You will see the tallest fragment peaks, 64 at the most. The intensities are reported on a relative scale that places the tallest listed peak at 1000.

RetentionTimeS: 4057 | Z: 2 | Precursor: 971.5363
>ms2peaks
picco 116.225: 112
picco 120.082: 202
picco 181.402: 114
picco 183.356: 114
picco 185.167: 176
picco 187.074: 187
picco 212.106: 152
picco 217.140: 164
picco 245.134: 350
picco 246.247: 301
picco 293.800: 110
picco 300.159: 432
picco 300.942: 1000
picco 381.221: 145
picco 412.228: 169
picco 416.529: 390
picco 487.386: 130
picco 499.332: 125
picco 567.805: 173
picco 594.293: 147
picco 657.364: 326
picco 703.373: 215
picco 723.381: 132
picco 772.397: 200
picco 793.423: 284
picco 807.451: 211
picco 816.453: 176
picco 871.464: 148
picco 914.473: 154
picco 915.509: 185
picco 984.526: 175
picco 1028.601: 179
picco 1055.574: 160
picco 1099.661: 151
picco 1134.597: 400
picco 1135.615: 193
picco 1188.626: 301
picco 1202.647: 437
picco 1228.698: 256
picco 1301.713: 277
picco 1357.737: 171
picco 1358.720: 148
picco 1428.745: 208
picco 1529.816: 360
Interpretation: EGLITAEEALVLLENEAK - 0.99
Molecular formula: C85H144N20O31 | Neutral mass: 1941.058 Da | Order not shown by the fragments: E1-G2, L13-K18
Assignments:
| m/z | ion |
|---|---|
| 703.373 | y6 |
| 816.453 | y7 |
| 915.509 | y8 |
| 1028.601 | y9 |
| 1099.661 | y10 |
| 1228.698 | y11 |
| 1357.737 | y12 |
| 1428.745 | y13 |
| 1529.816 | y14 |
| 187.074 | b2 |
| 300.159 | b3 |
| 914.473 | b9 |

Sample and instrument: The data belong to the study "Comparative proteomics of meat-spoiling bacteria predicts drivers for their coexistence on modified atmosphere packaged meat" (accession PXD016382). Recorded for this sample: material: bacterial cells; medium: meat simulation medium; time: exponential growth phase. The sample was digested using trypsin. Mass spectrometer Q Exactive HF-X, fragmentation HCD.